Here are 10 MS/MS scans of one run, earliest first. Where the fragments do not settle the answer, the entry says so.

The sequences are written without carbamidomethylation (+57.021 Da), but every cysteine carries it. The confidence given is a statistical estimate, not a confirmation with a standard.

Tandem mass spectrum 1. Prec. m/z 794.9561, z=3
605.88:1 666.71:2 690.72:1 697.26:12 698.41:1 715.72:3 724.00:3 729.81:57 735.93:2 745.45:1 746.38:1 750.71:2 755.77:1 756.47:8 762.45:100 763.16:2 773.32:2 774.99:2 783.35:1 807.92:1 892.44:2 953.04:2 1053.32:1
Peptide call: ARIYS[Phospho]S[Phospho]DSDEGS[Phospho]EEDKAQR
Est. probability: 0.25
Alternative assignments: ARIYS[Phospho]S[Phospho]DS[Phospho]DEGSEEDKAQR (prob. 0.20); ARIY[Phospho]SS[Phospho]DSDEGS[Phospho]EEDKAQR (prob. 0.10); ARIY[Phospho]SS[Phospho]DS[Phospho]DEGSEEDKAQR (prob. 0.10)
Observed mass: 2381.846 Da
Annotated peaks for the first candidate:
715.72: y12++
762.45: p-H3PO4+++

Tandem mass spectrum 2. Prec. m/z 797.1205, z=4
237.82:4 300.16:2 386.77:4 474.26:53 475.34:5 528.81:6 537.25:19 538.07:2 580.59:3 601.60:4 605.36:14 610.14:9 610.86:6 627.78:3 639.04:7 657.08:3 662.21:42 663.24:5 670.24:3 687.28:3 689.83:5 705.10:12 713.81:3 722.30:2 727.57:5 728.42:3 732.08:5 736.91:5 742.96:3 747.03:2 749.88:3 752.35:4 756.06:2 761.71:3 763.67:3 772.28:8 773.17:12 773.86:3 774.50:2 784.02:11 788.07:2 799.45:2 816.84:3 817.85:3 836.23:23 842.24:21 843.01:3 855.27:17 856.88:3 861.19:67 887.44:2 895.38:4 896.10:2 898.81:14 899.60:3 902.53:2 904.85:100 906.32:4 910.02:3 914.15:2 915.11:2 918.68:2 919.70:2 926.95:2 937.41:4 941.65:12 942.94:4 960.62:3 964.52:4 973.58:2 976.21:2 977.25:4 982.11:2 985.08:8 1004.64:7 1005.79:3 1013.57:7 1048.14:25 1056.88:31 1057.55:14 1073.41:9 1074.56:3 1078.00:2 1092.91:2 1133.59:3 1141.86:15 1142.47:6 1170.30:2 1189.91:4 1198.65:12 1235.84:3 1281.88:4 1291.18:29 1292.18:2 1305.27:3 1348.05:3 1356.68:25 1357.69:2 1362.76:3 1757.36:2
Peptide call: GGAGPP[Oxidation]GP[Oxidation]EGGKGPAGPP[Oxidation]GPP[Oxidation]GASGSP[Oxidation]GLQGMP[Oxidation]GER
Est. probability: 0.35
Alternative assignments: GGAGP[Oxidation]P[Oxidation]GPEGGKGPAGPP[Oxidation]GPP[Oxidation]GASGSP[Oxidation]GLQGMP[Oxidation]GER (prob. 0.35)
Observed mass: 3184.453 Da
Annotated peaks for the first candidate:
474.26: y4
475.34: y4 isotope
537.25: y10++
605.36: y5
610.14: b15++
662.21: y6
663.24: y6 isotope
752.35: b9
772.28: b19++ or y7-H2O
773.17: y7-NH3 or y16++
855.27: y28+++
941.65: b23++
960.62: y9
985.08: b24++
1013.57: b25++
1048.14: b26-H2O++
1056.88: b26++
1073.41: y10
1074.56: y10 isotope
1141.86: b28++
1198.65: b29++
1291.18: b31++
1356.68: b32++ or b17-NH3

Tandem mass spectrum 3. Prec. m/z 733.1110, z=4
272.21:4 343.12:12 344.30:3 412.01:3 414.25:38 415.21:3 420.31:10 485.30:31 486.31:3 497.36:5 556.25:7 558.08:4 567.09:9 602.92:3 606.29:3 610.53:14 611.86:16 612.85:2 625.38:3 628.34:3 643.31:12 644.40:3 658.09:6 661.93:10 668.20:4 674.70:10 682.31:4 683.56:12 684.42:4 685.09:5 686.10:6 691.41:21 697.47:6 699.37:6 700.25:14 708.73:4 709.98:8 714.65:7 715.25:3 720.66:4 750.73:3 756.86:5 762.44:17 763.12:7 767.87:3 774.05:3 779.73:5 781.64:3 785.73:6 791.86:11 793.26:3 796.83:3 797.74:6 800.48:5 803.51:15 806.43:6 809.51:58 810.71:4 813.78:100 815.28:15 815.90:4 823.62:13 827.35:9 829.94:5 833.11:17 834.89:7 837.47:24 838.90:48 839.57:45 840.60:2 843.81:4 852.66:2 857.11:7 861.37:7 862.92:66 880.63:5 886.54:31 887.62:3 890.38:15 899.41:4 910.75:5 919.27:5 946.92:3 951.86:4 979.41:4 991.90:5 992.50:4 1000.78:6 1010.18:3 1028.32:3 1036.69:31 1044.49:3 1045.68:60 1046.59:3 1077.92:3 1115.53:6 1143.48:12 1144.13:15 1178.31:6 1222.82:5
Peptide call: VVNITS[Phospho]PTHDGSSRSPTTTAPVSAAAAPR via the M+1 peak
Est. probability: 0.60
Alternative assignments: VVNIT[Phospho]SPTHDGSSRSPTTTAPVSAAAAPR via the M+1 peak (prob. 0.15); VVNITSPTHDGSSRS[Phospho]PTTTAPVSAAAAPR via the M+1 peak (prob. 0.05)
Observed mass: 2928.415 Da (M+1 peak)
Annotated peaks for the first candidate:
272.21: y2
343.12: y3
414.25: y4
415.21: y4 isotope
420.31: y9++
485.30: y5
486.31: y5 isotope
556.25: y6
643.31: y7
644.40: y7 isotope
699.37: y15++
791.86: b23+++
809.51: b16-H3PO4++
839.57: y9
840.60: y9 isotope
862.92: b26+++
886.54: b27+++ or b28-H3PO4+++
1036.69: b20-H2O++
1045.68: b20++
1143.48: b22++

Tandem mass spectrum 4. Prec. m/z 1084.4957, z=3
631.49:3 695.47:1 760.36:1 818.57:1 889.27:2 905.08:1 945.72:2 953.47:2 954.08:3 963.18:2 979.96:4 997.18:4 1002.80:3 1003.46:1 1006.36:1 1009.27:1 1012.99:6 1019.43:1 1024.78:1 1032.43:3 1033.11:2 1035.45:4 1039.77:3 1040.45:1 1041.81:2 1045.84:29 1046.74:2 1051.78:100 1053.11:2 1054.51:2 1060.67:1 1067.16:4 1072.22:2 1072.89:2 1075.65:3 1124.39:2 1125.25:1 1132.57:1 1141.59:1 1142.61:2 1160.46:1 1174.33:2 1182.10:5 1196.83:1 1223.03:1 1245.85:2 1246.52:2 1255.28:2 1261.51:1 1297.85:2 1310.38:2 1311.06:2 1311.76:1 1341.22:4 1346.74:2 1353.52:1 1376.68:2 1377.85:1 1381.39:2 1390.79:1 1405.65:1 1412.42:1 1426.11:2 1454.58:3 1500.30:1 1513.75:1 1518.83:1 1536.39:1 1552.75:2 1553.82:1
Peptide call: SQGQASSCVALASPRPPS[Phospho]QTRDEEPCAGVK via the M+1 peak
Est. probability: 0.70
Alternative assignments: SQGQ[Deamidated]ASSCVALASPRPPS[Phospho]QTRDEEPCAGVK (prob. 0.10); SQGQASSCVALASPRPPSQT[Phospho]RDEEPCAGVK via the M+1 peak (prob. 0.10); SQGQASSCVALAS[Phospho]PRPPSQTRDEEPCAGVK via the M+1 peak (prob. 0.10)
Observed mass: 3250.465 Da (M+1 peak)
Annotated peaks for the first candidate:
889.27: y8
953.47: y17-H3PO4++
979.96: y28-H3PO4+++
1032.43: y19-H3PO4++
1045.84: y18++ or b20++
1051.78: p-H3PO4+++
1174.33: y22-H3PO4++
1341.22: y25-H3PO4++
1376.68: y26-H3PO4++
1454.58: b28-H3PO4++

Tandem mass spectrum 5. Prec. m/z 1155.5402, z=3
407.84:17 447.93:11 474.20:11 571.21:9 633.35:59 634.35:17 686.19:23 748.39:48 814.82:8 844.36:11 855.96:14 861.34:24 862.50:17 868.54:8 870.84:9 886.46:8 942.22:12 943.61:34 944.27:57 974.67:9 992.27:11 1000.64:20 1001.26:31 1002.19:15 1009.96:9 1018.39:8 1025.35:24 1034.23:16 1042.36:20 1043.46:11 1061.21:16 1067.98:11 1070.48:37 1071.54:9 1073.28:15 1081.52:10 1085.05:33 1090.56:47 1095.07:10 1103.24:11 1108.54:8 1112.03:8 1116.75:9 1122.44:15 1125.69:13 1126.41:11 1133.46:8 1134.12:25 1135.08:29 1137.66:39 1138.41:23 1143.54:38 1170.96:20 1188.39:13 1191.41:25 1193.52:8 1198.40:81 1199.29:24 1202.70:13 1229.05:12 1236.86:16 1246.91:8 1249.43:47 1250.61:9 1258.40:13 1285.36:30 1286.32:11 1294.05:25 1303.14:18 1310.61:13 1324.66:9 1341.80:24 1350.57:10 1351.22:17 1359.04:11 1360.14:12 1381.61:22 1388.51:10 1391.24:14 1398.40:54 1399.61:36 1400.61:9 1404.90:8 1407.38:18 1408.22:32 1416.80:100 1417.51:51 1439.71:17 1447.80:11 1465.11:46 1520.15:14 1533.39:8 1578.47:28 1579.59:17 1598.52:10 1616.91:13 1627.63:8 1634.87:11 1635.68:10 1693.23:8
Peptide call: PDSRDDQQQGASLGTSQDNSQTSSLIDGQTLSK
Est. probability: 0.99
Observed mass: 3463.599 Da
Annotated peaks:
407.84: b7++
571.21: b5
633.35: y6
634.35: y6 isotope
686.19: b6
748.39: y7
844.36: y8-NH3
861.34: y8
862.50: y8 isotope
886.46: b17++
942.22: b8
944.27: b18++
1001.26: b19++
1034.23: y20++
1070.48: b9
1071.54: b9 isotope
1085.05: y31+++
1090.56: y21++
1108.54: b21++
1134.12: y22++
1193.52: b23-H2O++
1198.40: b11
1199.29: b11 isotope
1202.70: b23++
1249.43: y12
1250.61: y12 isotope
1285.36: b12
1286.32: b12 isotope
1359.04: b26++
1398.40: b13
1416.80: b27++
1447.80: y28++

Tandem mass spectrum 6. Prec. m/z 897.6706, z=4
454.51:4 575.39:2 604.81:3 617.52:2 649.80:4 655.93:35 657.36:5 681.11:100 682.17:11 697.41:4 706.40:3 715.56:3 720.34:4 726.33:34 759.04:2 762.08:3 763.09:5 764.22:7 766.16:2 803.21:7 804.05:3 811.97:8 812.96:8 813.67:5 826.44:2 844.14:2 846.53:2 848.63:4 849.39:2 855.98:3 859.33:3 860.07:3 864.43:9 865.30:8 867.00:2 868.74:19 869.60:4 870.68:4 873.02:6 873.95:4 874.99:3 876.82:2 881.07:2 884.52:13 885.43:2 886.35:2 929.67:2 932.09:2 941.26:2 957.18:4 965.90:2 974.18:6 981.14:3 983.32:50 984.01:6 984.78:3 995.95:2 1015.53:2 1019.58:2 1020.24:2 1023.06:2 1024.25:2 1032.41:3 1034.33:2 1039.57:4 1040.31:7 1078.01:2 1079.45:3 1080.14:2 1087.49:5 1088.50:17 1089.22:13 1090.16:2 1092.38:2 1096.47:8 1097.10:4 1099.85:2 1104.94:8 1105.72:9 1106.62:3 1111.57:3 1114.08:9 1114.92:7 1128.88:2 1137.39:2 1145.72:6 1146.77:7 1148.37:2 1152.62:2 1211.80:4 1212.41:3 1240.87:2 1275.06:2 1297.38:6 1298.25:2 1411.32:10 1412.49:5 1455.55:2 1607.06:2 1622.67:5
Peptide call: TSSDS[Phospho]ALHTSVMNPNPQDTYPGPTPPSVLPSRR via the M+1 peak
Est. probability: 0.20
Alternative assignments: TS[Phospho]SDSALHTSVMNPNPQDTYPGPTPPSVLPSRR via the M+1 peak (prob. 0.20); TSS[Phospho]DSALHTSVMNPNPQDTYPGPTPPSVLPSRR via the M+1 peak (prob. 0.20); TSSDSALHTS[Phospho]VMNPNPQDTYPGPTPPSVLPSRR via the M+1 peak (prob. 0.10)
Observed mass: 3586.653 Da (M+1 peak)
Annotated peaks for the first candidate:
655.93: y18+++
657.36: b13-H3PO4++
681.11: y13++
726.33: y20+++
812.96: y15++
983.32: y18++
1032.41: b19++
1088.50: y20++
1104.94: b20-H2O++ or y30+++
1105.72: b32-H3PO4+++ or b20-NH3++
1114.08: b20++
1145.72: y21++
1297.38: b12
1298.25: b12 isotope
1411.32: b13
1412.49: b13 isotope
1622.67: b15

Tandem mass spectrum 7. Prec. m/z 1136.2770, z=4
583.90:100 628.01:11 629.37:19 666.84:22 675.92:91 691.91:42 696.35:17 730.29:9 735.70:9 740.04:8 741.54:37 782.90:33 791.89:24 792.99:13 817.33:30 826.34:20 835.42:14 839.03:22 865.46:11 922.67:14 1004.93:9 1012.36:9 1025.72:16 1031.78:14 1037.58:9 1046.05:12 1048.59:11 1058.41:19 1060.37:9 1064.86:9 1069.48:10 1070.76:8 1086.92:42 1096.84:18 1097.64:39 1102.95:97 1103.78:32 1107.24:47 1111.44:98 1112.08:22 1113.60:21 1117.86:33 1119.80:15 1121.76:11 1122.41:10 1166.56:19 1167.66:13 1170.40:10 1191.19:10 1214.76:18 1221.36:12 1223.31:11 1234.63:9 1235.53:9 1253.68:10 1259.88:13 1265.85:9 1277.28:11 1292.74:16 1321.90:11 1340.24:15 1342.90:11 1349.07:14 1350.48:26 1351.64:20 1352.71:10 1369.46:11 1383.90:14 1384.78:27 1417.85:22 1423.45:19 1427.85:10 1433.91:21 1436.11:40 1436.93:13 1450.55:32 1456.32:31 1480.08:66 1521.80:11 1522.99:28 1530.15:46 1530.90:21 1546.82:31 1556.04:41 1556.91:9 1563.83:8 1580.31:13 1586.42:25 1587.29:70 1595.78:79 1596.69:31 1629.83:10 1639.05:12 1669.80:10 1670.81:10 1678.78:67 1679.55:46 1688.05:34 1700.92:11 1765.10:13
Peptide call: RFEHGSPSY[Phospho]IQVTSPMSQQVQTQS[Phospho]PTQPSPGPGQTLQNVR via the M+2 peak
Est. probability: 0.25
Alternative assignments: RFEHGS[Phospho]PSYIQVTSPMSQQVQTQS[Phospho]PTQPSPGPGQTLQNVR via the M+2 peak (prob. 0.25); RFEHGS[Phospho]PSYIQVTS[Phospho]PMSQQVQTQSPTQPSPGPGQTLQNVR via the M+2 peak (prob. 0.15); RFEHGS[Phospho]PSYIQVTSPMS[Phospho]QQVQTQSPTQPSPGPGQTLQNVR via the M+2 peak (prob. 0.05)
Observed mass: 4541.079 Da (M+2 peak)
Annotated peaks for the first candidate:
583.90: y11++
629.37: y5
675.92: y13++
691.91: b11++
696.35: b6-H2O
730.29: y6
740.04: y14++
741.54: b12++
791.89: b13++
835.42: b14++
1012.36: y9
1069.48: y10
1111.44: p-H3PO4++++
1166.56: y11
1167.66: y11 isotope
1214.76: y22++
1234.63: b21++
1253.68: y12
1349.07: b23++
1383.90: b24-H3PO4++
1436.11: y26++
1480.08: y27++
1530.15: y28++
1546.82: b27-H3PO4++
1595.78: b27++
1669.80: b14
1670.81: b14 isotope
1678.78: b29-H2O++
1688.05: b29++
1765.10: b31++

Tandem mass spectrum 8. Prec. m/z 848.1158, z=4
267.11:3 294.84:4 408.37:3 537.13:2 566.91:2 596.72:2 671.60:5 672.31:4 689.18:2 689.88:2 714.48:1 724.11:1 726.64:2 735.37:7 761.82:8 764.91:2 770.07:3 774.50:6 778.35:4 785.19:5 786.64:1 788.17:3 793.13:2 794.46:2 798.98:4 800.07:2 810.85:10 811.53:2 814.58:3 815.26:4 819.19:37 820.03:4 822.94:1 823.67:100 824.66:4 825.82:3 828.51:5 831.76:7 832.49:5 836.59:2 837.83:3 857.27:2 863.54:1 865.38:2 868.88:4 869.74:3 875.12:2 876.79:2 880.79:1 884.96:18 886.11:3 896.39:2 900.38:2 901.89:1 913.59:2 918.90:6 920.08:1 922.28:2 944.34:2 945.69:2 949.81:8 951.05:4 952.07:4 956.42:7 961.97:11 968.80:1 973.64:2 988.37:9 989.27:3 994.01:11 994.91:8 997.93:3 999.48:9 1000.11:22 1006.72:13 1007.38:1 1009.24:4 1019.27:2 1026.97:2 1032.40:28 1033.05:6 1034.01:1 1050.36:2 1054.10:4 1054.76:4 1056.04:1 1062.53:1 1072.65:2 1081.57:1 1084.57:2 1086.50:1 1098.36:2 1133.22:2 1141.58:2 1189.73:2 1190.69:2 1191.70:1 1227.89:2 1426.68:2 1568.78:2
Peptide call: MYLEDDELS[Phospho]NSNEAEVEEAEEREHLLSK via the M+1 peak
Est. probability: 0.85
Alternative assignments: MYLEDDELSNS[Phospho]NEAEVEEAEEREHLLSK via the M+1 peak (prob. 0.15)
Observed mass: 3388.434 Da (M+1 peak)
Annotated peaks for the first candidate:
267.11: a2
408.37: b3
537.13: b4
735.37: y12++
810.85: b13++
823.67: p-H3PO4++++
884.96: y15++
896.39: b7
961.97: y25-H3PO4+++
988.37: y25-H2O+++
999.48: y26-H3PO4+++
1006.72: y17++
1032.40: y26+++
1190.69: y20++

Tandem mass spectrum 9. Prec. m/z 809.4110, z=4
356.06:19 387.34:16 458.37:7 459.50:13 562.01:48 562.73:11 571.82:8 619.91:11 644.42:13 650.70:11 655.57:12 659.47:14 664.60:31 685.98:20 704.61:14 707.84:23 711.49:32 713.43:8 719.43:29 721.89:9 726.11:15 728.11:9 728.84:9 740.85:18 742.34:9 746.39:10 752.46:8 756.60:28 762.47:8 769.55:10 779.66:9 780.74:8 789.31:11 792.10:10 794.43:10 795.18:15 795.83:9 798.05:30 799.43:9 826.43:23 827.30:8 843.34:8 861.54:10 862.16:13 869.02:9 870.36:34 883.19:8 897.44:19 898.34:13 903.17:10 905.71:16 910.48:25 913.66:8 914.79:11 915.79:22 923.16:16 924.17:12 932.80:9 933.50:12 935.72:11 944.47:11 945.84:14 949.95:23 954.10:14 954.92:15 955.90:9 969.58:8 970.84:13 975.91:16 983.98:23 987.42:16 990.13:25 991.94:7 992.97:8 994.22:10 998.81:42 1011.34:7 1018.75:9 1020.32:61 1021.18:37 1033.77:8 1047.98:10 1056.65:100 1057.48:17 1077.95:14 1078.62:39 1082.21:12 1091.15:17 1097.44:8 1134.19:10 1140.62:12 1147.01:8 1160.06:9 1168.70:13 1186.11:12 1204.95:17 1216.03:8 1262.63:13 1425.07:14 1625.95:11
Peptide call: KEEEAVLVGGEWSPSLDGLDPQ[Deamidated]ADPQVLVR
Est. probability: 0.70
Alternative assignments: KEEEAVLVGGEWSPSLDGLDPQADPQVLVR via the M+1 peak (prob. 0.25)
Observed mass: 3233.615 Da
Annotated peaks for the first candidate:
387.34: y3
619.91: y11++
664.60: b12++
707.84: b13++
711.49: y6
756.60: b14++
762.47: y14++
799.43: b7
826.43: y7
827.30: y7 isotope
897.44: y8
913.66: b17++
990.13: b19-H2O++
998.81: b19++
1056.65: b20++
1140.62: y21++
1204.95: b23++
1262.63: b24++
1425.07: y27++ or b27++

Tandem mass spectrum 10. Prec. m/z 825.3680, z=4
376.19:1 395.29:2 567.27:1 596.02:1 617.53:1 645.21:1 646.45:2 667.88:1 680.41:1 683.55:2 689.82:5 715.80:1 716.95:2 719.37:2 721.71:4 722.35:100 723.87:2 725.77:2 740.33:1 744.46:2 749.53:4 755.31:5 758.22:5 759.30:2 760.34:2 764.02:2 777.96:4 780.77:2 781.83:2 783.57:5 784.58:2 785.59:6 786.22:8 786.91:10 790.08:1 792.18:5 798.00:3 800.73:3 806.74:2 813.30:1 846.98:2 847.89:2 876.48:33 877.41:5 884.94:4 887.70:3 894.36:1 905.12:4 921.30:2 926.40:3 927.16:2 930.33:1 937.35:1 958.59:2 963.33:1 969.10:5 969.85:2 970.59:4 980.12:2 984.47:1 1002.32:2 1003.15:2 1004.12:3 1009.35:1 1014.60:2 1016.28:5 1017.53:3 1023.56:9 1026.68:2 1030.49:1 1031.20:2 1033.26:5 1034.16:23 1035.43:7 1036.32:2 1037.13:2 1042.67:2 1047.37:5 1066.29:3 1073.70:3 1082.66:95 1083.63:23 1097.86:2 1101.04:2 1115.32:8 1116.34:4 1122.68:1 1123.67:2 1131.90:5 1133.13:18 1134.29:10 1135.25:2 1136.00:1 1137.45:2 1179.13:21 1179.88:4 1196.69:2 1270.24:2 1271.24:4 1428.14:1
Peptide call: ASAGQDDIFEVPESVVSDMEEERS[Phospho]PSHLR via the M+2 peak
Est. probability: 0.75
Alternative assignments: ASAGQDDIFEVPESVVSDMEEERSPS[Phospho]HLR via the M+2 peak (prob. 0.20)
Observed mass: 3297.443 Da (M+2 peak)
Annotated peaks for the first candidate:
722.35: y19-H3PO4+++ or y18+++
876.48: y14++
905.12: b9
1016.28: b10-H2O
1023.56: y26+++
1033.26: y18-H3PO4++
1034.16: b10
1082.66: y18++
1115.32: b11-H2O
1131.90: y19++
1133.13: b11
1134.29: b11 isotope

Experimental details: The biological material was derived from Mus musculus. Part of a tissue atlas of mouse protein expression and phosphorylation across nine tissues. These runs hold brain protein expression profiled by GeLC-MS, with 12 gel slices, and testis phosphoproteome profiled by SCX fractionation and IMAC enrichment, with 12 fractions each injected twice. Sample details: run type: fraction series; material: testis; extract: phosphopeptides, SCX-IMAC enrichment; fraction: 10. Proteolysis was carried out with trypsin. Instrument = LTQ Orbitrap; fragmentation = CID. MS2 resolution: low (0.5 m/z tolerance).